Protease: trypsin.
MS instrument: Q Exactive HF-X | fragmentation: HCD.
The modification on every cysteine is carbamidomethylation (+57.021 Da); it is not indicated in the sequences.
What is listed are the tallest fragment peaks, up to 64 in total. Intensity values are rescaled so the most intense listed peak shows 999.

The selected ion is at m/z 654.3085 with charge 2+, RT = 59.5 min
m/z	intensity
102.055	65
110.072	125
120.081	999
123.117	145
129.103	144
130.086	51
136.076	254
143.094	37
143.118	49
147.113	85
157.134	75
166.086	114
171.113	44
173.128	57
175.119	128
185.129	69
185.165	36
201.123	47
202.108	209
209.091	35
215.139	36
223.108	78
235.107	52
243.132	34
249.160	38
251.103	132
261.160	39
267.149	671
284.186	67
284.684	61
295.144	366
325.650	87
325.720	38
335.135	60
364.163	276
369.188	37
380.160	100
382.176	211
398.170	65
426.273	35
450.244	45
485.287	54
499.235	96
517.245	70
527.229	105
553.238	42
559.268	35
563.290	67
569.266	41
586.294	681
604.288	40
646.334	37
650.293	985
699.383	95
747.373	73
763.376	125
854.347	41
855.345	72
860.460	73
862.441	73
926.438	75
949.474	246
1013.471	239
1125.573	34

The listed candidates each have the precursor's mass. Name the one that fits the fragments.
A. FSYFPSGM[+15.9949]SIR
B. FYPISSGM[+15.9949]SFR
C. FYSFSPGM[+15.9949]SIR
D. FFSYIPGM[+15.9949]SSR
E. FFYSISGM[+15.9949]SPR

The answer is FFSYIPGM[+15.9949]SSR, option D. Ion types: b and y; matched: 4 for A, 2 for B, 4 for C, 9 for D and 6 for E.

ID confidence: almost certain, 99%
Peak identities: Imm-F = 120.081, Imm-Y = 136.076, y1 = 175.119, int(SY-CO) = 223.108, int(FS) = 235.107, int(SY) = 251.103, a2 = 267.149, b2 = 295.144, y6++ = 325.650, b3-H2O = 364.163, int(FSY-H2O) = 380.160, b3 = 382.176, int(FSY) = 398.170, b4-H2O = 527.229, y5 = 553.238, y6-CH4SO = 586.294, y6 = 650.293, y7-CH4SO = 699.383, y7 = 763.376, y8-CH4SO = 862.441, y8 = 926.438, y9-CH4SO = 949.474, y9 = 1013.471